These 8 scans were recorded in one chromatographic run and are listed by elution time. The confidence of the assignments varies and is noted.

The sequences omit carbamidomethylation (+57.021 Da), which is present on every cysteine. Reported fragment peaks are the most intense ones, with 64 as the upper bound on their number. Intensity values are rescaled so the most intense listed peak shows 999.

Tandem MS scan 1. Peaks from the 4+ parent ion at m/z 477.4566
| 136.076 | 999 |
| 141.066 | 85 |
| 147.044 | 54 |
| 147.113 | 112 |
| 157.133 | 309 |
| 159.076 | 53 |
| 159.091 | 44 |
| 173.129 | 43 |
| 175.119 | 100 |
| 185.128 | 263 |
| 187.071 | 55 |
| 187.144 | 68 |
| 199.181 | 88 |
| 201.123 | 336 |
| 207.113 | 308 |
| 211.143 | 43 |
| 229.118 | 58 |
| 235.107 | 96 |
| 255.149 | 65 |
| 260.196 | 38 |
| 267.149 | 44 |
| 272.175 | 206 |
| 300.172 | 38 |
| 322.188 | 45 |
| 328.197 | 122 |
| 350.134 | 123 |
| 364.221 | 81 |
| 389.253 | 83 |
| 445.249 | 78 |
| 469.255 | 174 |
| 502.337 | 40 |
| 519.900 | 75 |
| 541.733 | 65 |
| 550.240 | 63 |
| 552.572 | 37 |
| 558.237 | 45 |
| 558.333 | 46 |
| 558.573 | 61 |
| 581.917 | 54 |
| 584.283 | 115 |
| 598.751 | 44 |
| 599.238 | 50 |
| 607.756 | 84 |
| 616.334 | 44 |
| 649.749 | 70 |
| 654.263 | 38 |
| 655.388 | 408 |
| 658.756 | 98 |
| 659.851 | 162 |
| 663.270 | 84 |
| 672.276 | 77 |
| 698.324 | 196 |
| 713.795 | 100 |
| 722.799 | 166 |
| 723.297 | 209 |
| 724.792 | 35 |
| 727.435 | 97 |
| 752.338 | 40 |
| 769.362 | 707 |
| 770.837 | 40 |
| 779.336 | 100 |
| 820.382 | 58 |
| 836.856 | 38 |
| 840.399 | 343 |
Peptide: YADLTEDQLPSCESLK with a calcium ion in place of two protons (+37.947 Da) (unlocalised)
Estimated probability: 0.90
Explained peaks:
| 136.076 | 999 | imm(Y)
| 141.066 | 85 | ?
| 147.044 | 54 | ?
| 147.113 | 112 | y1
| 157.133 | 309 | ?
| 159.076 | 53 | ?
| 159.091 | 44 | ?
| 173.129 | 43 | ?
| 175.119 | 100 | ?
| 185.128 | 263 | ?
| 187.071 | 55 | ?
| 187.144 | 68 | ?
| 199.181 | 88 | ?
| 201.123 | 336 | ?
| 207.113 | 308 | a2
| 211.143 | 43 | ?
| 229.118 | 58 | ?
| 235.107 | 96 | b2
| 255.149 | 65 | ?
| 260.196 | 38 | y2
| 267.149 | 44 | ?
| 272.175 | 206 | ?
| 300.172 | 38 | ?
| 322.188 | 45 | ?
| 328.197 | 122 | ?
| 350.134 | 123 | b3
| 364.221 | 81 | ?
| 389.253 | 83 | ?
| 445.249 | 78 | ?
| 469.255 | 174 | ?
| 502.337 | 40 | ?
| 519.900 | 75 | ?
| 541.733 | 65 | y9-NH3++
| 550.240 | 63 | y9++
| 552.572 | 37 | ?
| 558.237 | 45 | ?
| 558.333 | 46 | ?
| 558.573 | 61 | ?
| 581.917 | 54 | ?
| 584.283 | 115 | ?
| 598.751 | 44 | y10-H2O++
| 599.238 | 50 | y10-NH3++
| 607.756 | 84 | y10++
| 616.334 | 44 | ?
| 649.749 | 70 | ?
| 654.263 | 38 | ?
| 655.388 | 408 | ?
| 658.756 | 98 | ?
| 659.851 | 162 | ?
| 663.270 | 84 | y11-H2O++
| 672.276 | 77 | y11++
| 698.324 | 196 | ?
| 713.795 | 100 | y12-H2O++
| 722.799 | 166 | y12++
| 723.297 | 209 | y12++ isotope
| 724.792 | 35 | ?
| 727.435 | 97 | ?
| 752.338 | 40 | ?
| 769.362 | 707 | ?
| 770.837 | 40 | ?
| 779.336 | 100 | y13++
| 820.382 | 58 | ?
| 836.856 | 38 | y14++
| 840.399 | 343 | ?

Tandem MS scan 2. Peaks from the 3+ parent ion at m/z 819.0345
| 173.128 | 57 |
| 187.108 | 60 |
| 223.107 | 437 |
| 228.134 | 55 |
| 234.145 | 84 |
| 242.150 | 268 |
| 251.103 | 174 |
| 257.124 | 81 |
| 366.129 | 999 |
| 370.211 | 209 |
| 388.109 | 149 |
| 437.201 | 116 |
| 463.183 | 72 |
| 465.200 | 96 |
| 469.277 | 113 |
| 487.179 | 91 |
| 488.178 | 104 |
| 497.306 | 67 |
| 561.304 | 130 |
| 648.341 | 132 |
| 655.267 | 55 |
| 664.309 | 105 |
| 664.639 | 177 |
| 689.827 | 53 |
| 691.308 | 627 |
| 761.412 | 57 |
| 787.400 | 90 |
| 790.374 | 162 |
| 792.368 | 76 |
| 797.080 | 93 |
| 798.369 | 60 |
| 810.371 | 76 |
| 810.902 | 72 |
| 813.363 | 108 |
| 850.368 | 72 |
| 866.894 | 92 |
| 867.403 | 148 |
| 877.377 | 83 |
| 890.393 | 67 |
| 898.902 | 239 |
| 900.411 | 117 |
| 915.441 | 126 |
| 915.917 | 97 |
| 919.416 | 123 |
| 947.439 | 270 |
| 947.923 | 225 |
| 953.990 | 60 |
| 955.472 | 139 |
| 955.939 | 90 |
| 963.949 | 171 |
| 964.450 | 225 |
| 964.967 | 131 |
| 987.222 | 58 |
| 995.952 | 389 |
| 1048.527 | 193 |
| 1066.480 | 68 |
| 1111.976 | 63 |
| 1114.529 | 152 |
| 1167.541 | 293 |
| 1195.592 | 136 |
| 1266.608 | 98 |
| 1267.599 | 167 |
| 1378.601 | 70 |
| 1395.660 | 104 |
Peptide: SYDVPPPPM(ox)EPDHPFYSNISK plus a sodium ion in place of a proton (+21.982 Da), site not determined
Estimated probability: 0.30
Explained peaks:
| 173.128 | 57 | ?
| 187.108 | 60 | ?
| 223.107 | 437 | a2
| 228.134 | 55 | ?
| 234.145 | 84 | y2
| 242.150 | 268 | ?
| 251.103 | 174 | b2
| 257.124 | 81 | ?
| 366.129 | 999 | b3
| 370.211 | 209 | ?
| 388.109 | 149 | ?
| 437.201 | 116 | a4
| 463.183 | 72 | ?
| 465.200 | 96 | b4
| 469.277 | 113 | ?
| 487.179 | 91 | ?
| 488.178 | 104 | ?
| 497.306 | 67 | ?
| 561.304 | 130 | ?
| 648.341 | 132 | ?
| 655.267 | 55 | ?
| 664.309 | 105 | ?
| 664.639 | 177 | ?
| 689.827 | 53 | ?
| 691.308 | 627 | ?
| 761.412 | 57 | ?
| 787.400 | 90 | ?
| 790.374 | 162 | ?
| 792.368 | 76 | ?
| 797.080 | 93 | ?
| 798.369 | 60 | ?
| 810.371 | 76 | ?
| 810.902 | 72 | ?
| 813.363 | 108 | precursor-NH3+++
| 850.368 | 72 | y14++
| 866.894 | 92 | ?
| 867.403 | 148 | ?
| 877.377 | 83 | ?
| 890.393 | 67 | y15-NH3++
| 898.902 | 239 | y15++
| 900.411 | 117 | ?
| 915.441 | 126 | ?
| 915.917 | 97 | ?
| 919.416 | 123 | ?
| 947.439 | 270 | y16++
| 947.923 | 225 | ?
| 953.990 | 60 | ?
| 955.472 | 139 | y8
| 955.939 | 90 | ?
| 963.949 | 171 | y17-CH4SO++
| 964.450 | 225 | y17-CH4SO++ isotope
| 964.967 | 131 | ?
| 987.222 | 58 | ?
| 995.952 | 389 | y17++
| 1048.527 | 193 | ?
| 1066.480 | 68 | ?
| 1111.976 | 63 | ?
| 1114.529 | 152 | ?
| 1167.541 | 293 | ?
| 1195.592 | 136 | ?
| 1266.608 | 98 | ?
| 1267.599 | 167 | ?
| 1378.601 | 70 | ?
| 1395.660 | 104 | ?

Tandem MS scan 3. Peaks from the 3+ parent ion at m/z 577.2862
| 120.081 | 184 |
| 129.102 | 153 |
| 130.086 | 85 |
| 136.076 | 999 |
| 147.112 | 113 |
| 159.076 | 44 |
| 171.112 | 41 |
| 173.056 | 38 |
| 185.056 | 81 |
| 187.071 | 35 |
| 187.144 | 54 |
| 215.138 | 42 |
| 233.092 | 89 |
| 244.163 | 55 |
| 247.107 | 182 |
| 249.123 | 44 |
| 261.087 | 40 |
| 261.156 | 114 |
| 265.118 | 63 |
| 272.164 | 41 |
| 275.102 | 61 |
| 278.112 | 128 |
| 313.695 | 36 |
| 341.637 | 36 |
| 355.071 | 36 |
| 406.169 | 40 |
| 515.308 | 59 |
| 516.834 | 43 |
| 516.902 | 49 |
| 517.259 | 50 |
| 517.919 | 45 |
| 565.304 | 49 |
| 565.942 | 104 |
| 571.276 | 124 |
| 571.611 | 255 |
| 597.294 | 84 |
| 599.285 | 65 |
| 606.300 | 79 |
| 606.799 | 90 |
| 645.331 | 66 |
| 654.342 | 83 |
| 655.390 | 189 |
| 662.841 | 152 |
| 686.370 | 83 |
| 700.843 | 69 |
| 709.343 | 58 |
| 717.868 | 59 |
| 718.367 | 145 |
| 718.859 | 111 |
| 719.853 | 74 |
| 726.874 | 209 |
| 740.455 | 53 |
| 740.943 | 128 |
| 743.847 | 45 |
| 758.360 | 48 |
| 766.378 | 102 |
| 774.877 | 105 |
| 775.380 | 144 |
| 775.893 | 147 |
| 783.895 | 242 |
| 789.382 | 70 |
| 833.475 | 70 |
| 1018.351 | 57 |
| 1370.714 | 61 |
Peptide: YNQILRIEEELGSK with a calcium ion in place of two protons (+37.947 Da); the site is not settled
Estimated probability: 0.40
Explained peaks:
| 120.081 | 184 | ?
| 129.102 | 153 | y1-H2O
| 130.086 | 85 | y1-NH3
| 136.076 | 999 | imm(Y)
| 147.112 | 113 | y1
| 159.076 | 44 | ?
| 171.112 | 41 | internal LG
| 173.056 | 38 | ?
| 185.056 | 81 | ?
| 187.071 | 35 | ?
| 187.144 | 54 | ?
| 215.138 | 42 | ?
| 233.092 | 89 | ?
| 244.163 | 55 | ?
| 247.107 | 182 | ?
| 249.123 | 44 | ?
| 261.087 | 40 | b2-NH3
| 261.156 | 114 | ?
| 265.118 | 63 | ?
| 272.164 | 41 | ?
| 275.102 | 61 | ?
| 278.112 | 128 | b2
| 313.695 | 36 | ?
| 341.637 | 36 | ?
| 355.071 | 36 | ?
| 406.169 | 40 | b3
| 515.308 | 59 | ?
| 516.834 | 43 | ?
| 516.902 | 49 | ?
| 517.259 | 50 | ?
| 517.919 | 45 | ?
| 565.304 | 49 | ?
| 565.942 | 104 | ?
| 571.276 | 124 | precursor-H2O+++
| 571.611 | 255 | precursor-NH3+++
| 597.294 | 84 | y10-H2O++
| 599.285 | 65 | b9++
| 606.300 | 79 | y10++
| 606.799 | 90 | y10++ isotope
| 645.331 | 66 | ?
| 654.342 | 83 | y11-NH3++
| 655.390 | 189 | ?
| 662.841 | 152 | y11++
| 686.370 | 83 | ?
| 700.843 | 69 | ?
| 709.343 | 58 | ?
| 717.868 | 59 | y12-H2O++
| 718.367 | 145 | y12-NH3++
| 718.859 | 111 | ?
| 719.853 | 74 | ?
| 726.874 | 209 | y12++
| 740.455 | 53 | ?
| 740.943 | 128 | ?
| 743.847 | 45 | ?
| 758.360 | 48 | ?
| 766.378 | 102 | ?
| 774.877 | 105 | y13-H2O++
| 775.380 | 144 | y13-NH3++
| 775.893 | 147 | ?
| 783.895 | 242 | y13++
| 789.382 | 70 | ?
| 833.475 | 70 | ?
| 1018.351 | 57 | ?
| 1370.714 | 61 | ?

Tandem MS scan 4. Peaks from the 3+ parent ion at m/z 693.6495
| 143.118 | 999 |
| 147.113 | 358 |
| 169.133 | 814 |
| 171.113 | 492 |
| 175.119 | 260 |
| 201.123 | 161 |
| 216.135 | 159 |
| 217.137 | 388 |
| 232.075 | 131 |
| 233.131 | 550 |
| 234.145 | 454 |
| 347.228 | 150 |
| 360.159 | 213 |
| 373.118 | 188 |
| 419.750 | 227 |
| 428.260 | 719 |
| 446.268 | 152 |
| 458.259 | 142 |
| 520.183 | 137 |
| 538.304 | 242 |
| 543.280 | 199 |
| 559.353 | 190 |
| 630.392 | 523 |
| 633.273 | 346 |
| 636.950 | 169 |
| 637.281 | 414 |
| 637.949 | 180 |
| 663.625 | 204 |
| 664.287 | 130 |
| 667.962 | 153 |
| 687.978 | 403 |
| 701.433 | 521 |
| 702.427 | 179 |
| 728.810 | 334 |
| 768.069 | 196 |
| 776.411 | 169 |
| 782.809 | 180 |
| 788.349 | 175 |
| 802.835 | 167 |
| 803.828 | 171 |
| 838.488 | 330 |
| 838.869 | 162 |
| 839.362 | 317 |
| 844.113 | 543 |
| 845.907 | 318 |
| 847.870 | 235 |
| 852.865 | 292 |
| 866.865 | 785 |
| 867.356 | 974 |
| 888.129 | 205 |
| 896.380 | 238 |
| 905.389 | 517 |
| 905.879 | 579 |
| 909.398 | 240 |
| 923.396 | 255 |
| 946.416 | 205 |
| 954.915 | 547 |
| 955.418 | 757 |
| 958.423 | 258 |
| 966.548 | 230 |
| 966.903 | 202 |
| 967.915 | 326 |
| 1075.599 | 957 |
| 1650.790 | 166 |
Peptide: GIVDQSQQAYQEAFEISK plus a calcium ion in place of two protons (+37.947 Da), site not determined
Estimated probability: 0.40
Explained peaks:
| 143.118 | 999 | a2
| 147.113 | 358 | y1
| 169.133 | 814 | ?
| 171.113 | 492 | b2
| 175.119 | 260 | ?
| 201.123 | 161 | ?
| 216.135 | 159 | y2-H2O
| 217.137 | 388 | ?
| 232.075 | 131 | ?
| 233.131 | 550 | ?
| 234.145 | 454 | y2
| 347.228 | 150 | y3
| 360.159 | 213 | ?
| 373.118 | 188 | ?
| 419.750 | 227 | ?
| 428.260 | 719 | ?
| 446.268 | 152 | ?
| 458.259 | 142 | y4-H2O
| 520.183 | 137 | ?
| 538.304 | 242 | ?
| 543.280 | 199 | ?
| 559.353 | 190 | ?
| 630.392 | 523 | ?
| 633.273 | 346 | ?
| 636.950 | 169 | y16+++
| 637.281 | 414 | ?
| 637.949 | 180 | ?
| 663.625 | 204 | ?
| 664.287 | 130 | ?
| 667.962 | 153 | ?
| 687.978 | 403 | precursor-NH3+++
| 701.433 | 521 | ?
| 702.427 | 179 | ?
| 728.810 | 334 | ?
| 768.069 | 196 | ?
| 776.411 | 169 | ?
| 782.809 | 180 | ?
| 788.349 | 175 | ?
| 802.835 | 167 | ?
| 803.828 | 171 | ?
| 838.488 | 330 | ?
| 838.869 | 162 | y14-H2O++
| 839.362 | 317 | y14-NH3++
| 844.113 | 543 | ?
| 845.907 | 318 | ?
| 847.870 | 235 | y14++
| 852.865 | 292 | ?
| 866.865 | 785 | ?
| 867.356 | 974 | ?
| 888.129 | 205 | ?
| 896.380 | 238 | y15-H2O++
| 905.389 | 517 | y15++
| 905.879 | 579 | ?
| 909.398 | 240 | ?
| 923.396 | 255 | ?
| 946.416 | 205 | ?
| 954.915 | 547 | y16++
| 955.418 | 757 | y16++ isotope
| 958.423 | 258 | ?
| 966.548 | 230 | ?
| 966.903 | 202 | ?
| 967.915 | 326 | ?
| 1075.599 | 957 | ?
| 1650.790 | 166 | ?

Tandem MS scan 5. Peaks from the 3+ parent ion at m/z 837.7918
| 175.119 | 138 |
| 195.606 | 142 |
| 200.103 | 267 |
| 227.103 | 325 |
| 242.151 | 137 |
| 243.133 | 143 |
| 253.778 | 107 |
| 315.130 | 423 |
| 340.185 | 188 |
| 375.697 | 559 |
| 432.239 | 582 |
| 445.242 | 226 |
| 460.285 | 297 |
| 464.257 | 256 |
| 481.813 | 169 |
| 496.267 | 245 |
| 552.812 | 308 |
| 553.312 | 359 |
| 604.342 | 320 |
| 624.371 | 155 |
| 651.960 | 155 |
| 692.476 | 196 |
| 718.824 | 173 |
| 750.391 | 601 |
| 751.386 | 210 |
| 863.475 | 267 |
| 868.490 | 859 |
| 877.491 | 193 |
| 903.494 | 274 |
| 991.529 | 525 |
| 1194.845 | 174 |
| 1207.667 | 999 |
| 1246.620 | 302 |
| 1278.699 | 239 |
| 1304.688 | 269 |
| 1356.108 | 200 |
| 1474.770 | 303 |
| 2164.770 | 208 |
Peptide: HAAALSQALQLEAPELPVQVNPSK
Estimated probability: 0.90
Explained peaks:
| 175.119 | 138 | ?
| 195.606 | 142 | ?
| 200.103 | 267 | internal QA
| 227.103 | 325 | internal PE
| 242.151 | 137 | internal LQ
| 243.133 | 143 | internal LE
| 253.778 | 107 | ?
| 315.130 | 423 | ?
| 340.185 | 188 | b7++
| 375.697 | 559 | b8++
| 432.239 | 582 | b9++
| 445.242 | 226 | y4
| 460.285 | 297 | ?
| 464.257 | 256 | b5
| 481.813 | 169 | ?
| 496.267 | 245 | b10++
| 552.812 | 308 | b11++
| 553.312 | 359 | b11++ isotope
| 604.342 | 320 | y11++
| 624.371 | 155 | ?
| 651.960 | 155 | ?
| 692.476 | 196 | ?
| 718.824 | 173 | ?
| 750.391 | 601 | b8
| 751.386 | 210 | ?
| 863.475 | 267 | b9
| 868.490 | 859 | y8
| 877.491 | 193 | ?
| 903.494 | 274 | ?
| 991.529 | 525 | b10
| 1194.845 | 174 | ?
| 1207.667 | 999 | y11
| 1246.620 | 302 | ?
| 1278.699 | 239 | y12
| 1304.688 | 269 | b13
| 1356.108 | 200 | ?
| 1474.770 | 303 | ?
| 2164.770 | 208 | ?

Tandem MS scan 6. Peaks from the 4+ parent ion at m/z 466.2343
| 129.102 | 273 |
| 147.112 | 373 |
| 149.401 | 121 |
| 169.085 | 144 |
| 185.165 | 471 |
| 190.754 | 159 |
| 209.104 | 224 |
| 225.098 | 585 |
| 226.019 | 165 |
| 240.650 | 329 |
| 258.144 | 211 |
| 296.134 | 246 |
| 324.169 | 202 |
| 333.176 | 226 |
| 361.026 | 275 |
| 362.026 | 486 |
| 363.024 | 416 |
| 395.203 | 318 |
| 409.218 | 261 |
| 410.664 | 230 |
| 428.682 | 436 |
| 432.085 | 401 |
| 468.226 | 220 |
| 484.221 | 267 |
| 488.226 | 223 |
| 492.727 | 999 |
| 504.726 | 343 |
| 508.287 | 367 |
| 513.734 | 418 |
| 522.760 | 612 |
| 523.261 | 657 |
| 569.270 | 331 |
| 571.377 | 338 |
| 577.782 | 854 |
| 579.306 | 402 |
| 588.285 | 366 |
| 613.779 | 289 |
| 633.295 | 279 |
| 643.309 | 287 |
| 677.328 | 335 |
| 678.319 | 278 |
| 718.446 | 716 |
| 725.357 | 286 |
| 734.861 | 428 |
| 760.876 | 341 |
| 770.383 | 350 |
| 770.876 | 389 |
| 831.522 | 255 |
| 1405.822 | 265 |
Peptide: unassigned

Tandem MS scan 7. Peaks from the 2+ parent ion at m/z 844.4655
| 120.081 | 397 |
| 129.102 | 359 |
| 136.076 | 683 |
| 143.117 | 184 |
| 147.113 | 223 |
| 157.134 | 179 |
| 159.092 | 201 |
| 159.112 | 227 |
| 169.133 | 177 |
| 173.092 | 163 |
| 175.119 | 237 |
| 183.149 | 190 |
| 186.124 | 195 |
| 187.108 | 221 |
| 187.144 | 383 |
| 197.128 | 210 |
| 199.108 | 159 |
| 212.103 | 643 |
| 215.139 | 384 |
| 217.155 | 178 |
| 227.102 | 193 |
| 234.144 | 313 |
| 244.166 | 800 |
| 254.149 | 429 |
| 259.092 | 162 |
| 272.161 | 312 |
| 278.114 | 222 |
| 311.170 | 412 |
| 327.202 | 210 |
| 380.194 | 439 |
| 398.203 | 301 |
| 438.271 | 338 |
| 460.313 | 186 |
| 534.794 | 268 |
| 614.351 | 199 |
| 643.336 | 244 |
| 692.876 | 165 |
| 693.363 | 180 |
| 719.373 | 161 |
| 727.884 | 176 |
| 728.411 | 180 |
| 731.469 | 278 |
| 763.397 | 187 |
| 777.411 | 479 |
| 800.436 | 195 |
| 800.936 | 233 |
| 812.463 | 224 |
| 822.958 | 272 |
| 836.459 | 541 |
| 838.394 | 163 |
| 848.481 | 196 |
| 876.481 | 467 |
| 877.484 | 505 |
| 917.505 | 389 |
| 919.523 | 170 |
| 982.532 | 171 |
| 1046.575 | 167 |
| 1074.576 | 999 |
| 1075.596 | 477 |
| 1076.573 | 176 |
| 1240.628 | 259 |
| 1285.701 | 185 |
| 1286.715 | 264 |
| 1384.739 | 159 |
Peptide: LTGMAFRVPTPNVSVV
Estimated probability: 0.99
Explained peaks:
| 120.081 | 397 | imm(F)
| 129.102 | 359 | ?
| 136.076 | 683 | ?
| 143.117 | 184 | ?
| 147.113 | 223 | ?
| 157.134 | 179 | ?
| 159.092 | 201 | ?
| 159.112 | 227 | ?
| 169.133 | 177 | ?
| 173.092 | 163 | ?
| 175.119 | 237 | ?
| 183.149 | 190 | ?
| 186.124 | 195 | ?
| 187.108 | 221 | ?
| 187.144 | 383 | a2
| 197.128 | 210 | b2-H2O
| 199.108 | 159 | ?
| 212.103 | 643 | ?
| 215.139 | 384 | b2
| 217.155 | 178 | y2
| 227.102 | 193 | ?
| 234.144 | 313 | ?
| 244.166 | 800 | a3
| 254.149 | 429 | b3-H2O
| 259.092 | 162 | ?
| 272.161 | 312 | b3
| 278.114 | 222 | ?
| 311.170 | 412 | internal PNV
| 327.202 | 210 | ?
| 380.194 | 439 | ?
| 398.203 | 301 | internal PNVS
| 438.271 | 338 | ?
| 460.313 | 186 | ?
| 534.794 | 268 | ?
| 614.351 | 199 | y6
| 643.336 | 244 | b12++
| 692.876 | 165 | b13++
| 693.363 | 180 | ?
| 719.373 | 161 | ?
| 727.884 | 176 | b14-NH3++
| 728.411 | 180 | ?
| 731.469 | 278 | ?
| 763.397 | 187 | ?
| 777.411 | 479 | b7
| 800.436 | 195 | ?
| 800.936 | 233 | ?
| 812.463 | 224 | y8
| 822.958 | 272 | ?
| 836.459 | 541 | ?
| 838.394 | 163 | ?
| 848.481 | 196 | a8
| 876.481 | 467 | b8
| 877.484 | 505 | b8 isotope
| 917.505 | 389 | ?
| 919.523 | 170 | ?
| 982.532 | 171 | ?
| 1046.575 | 167 | a10
| 1074.576 | 999 | b10
| 1075.596 | 477 | ?
| 1076.573 | 176 | ?
| 1240.628 | 259 | ?
| 1285.701 | 185 | ?
| 1286.715 | 264 | ?
| 1384.739 | 159 | b13

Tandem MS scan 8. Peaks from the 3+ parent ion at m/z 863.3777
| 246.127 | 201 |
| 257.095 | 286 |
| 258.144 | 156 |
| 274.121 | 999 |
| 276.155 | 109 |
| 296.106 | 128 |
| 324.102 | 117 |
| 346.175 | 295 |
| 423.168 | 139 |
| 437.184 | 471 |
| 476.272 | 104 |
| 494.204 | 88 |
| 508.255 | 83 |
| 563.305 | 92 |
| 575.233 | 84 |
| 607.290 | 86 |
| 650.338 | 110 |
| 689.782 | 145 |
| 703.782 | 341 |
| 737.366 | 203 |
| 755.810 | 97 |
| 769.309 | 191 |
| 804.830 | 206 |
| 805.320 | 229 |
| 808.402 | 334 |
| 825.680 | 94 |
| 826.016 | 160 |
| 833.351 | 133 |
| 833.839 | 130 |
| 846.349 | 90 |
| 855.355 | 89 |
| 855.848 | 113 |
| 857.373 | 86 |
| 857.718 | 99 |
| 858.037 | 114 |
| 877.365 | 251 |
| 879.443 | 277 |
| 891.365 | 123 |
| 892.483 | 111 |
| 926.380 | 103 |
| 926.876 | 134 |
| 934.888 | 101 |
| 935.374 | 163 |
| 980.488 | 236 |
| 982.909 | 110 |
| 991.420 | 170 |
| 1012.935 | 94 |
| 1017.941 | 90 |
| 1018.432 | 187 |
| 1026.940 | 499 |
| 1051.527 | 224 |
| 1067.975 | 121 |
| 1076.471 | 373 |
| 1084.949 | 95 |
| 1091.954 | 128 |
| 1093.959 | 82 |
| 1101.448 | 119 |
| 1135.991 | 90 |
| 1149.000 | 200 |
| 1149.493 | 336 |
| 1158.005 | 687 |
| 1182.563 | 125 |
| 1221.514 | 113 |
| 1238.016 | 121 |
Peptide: LCYVALDFEQEMATAASSSSLEK and a calcium ion in place of two protons (+37.947 Da), position not fixed by the fragments
Estimated probability: 0.90
Explained peaks:
| 246.127 | 201 | a2
| 257.095 | 286 | ?
| 258.144 | 156 | y2-H2O
| 274.121 | 999 | b2
| 276.155 | 109 | y2
| 296.106 | 128 | internal CY-CO
| 324.102 | 117 | internal CY
| 346.175 | 295 | ?
| 423.168 | 139 | internal CYV
| 437.184 | 471 | b3
| 476.272 | 104 | y4
| 494.204 | 88 | internal CYVA
| 508.255 | 83 | ?
| 563.305 | 92 | y5
| 575.233 | 84 | ?
| 607.290 | 86 | b5
| 650.338 | 110 | y6
| 689.782 | 145 | ?
| 703.782 | 341 | ?
| 737.366 | 203 | y7
| 755.810 | 97 | ?
| 769.309 | 191 | ?
| 804.830 | 206 | ?
| 805.320 | 229 | ?
| 808.402 | 334 | y8
| 825.680 | 94 | y22+++
| 826.016 | 160 | y22+++ isotope
| 833.351 | 133 | ?
| 833.839 | 130 | ?
| 846.349 | 90 | ?
| 855.355 | 89 | ?
| 855.848 | 113 | ?
| 857.373 | 86 | precursor-H2O+++
| 857.718 | 99 | ?
| 858.037 | 114 | ?
| 877.365 | 251 | y16++
| 879.443 | 277 | y9
| 891.365 | 123 | ?
| 892.483 | 111 | ?
| 926.380 | 103 | ?
| 926.876 | 134 | ?
| 934.888 | 101 | y17++
| 935.374 | 163 | ?
| 980.488 | 236 | y10
| 982.909 | 110 | y18-NH3++
| 991.420 | 170 | y18++
| 1012.935 | 94 | ?
| 1017.941 | 90 | y19-H2O++
| 1018.432 | 187 | y19-NH3++
| 1026.940 | 499 | y19++
| 1051.527 | 224 | y11
| 1067.975 | 121 | ?
| 1076.471 | 373 | y20++
| 1084.949 | 95 | ?
| 1091.954 | 128 | ?
| 1093.959 | 82 | ?
| 1101.448 | 119 | ?
| 1135.991 | 90 | ?
| 1149.000 | 200 | y21-H2O++
| 1149.493 | 336 | y21-NH3++
| 1158.005 | 687 | y21++
| 1182.563 | 125 | y12
| 1221.514 | 113 | ?
| 1238.016 | 121 | y22++

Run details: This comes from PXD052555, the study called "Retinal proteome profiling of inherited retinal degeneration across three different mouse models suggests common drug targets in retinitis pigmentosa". Species of origin: Mus musculus. Conditions of this sample: material: retina; genotype: wild type; health: healthy; time: postnatal day 38; setting: dark rearing to postnatal day 28, then cyclic light rearing for 9 days; sex: male. The peptides come from proteins digested with trypsin. Which instrument and fragmentation? Q Exactive and HCD.